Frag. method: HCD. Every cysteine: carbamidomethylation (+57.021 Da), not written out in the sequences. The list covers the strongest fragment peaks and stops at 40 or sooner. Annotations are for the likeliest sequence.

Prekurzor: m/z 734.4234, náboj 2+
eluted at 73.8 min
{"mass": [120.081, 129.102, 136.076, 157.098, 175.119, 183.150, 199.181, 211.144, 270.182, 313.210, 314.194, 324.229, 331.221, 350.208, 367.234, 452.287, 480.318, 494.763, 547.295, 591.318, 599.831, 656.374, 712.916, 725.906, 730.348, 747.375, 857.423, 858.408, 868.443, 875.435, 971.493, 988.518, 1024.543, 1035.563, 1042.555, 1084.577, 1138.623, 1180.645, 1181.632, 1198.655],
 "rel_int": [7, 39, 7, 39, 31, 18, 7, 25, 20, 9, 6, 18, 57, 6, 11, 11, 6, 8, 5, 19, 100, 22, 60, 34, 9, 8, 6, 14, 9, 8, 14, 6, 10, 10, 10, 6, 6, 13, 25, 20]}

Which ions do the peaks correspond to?
129.102 a1
157.098 b1
175.119 y1
183.150 int. LP-CO
211.144 int. LP
270.182 b2
313.210 y2-H2O
314.194 y2-NH3
324.229 int. LPL
331.221 y2
367.234 b3
452.287 int. PLLQ
480.318 b4
494.763 y8(2+)
547.295 y4
591.318 y10-NH3(2+)
599.831 y10(2+)
656.374 y11(2+)
725.906 parent-NH3(2+)
730.348 y6-NH3
747.375 y6
857.423 y7-H2O
858.408 y7-NH3
875.435 y7
971.493 y8-NH3
988.518 y8
1084.577 y9-NH3
1180.645 y10-H2O
1181.632 y10-NH3
1198.655 y10

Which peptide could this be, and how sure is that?
[Carbamyl]-LLPLLQAETDRR
How sure: near certain

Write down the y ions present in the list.
y1, y2, y4, y6, y7, y8, y10 and y11.

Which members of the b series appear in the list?
b1, b2, b3 and b4.

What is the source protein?
NADH dehydrogenase [ubiquinone] 1 alpha subcomplex subunit 13 (NDUFA13, Q9P0J0), residues 71 to 82.

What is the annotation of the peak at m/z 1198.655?
The peak at m/z 1198.655 is y10: the last 10 residues (PLLQAETDRR), charge 1+.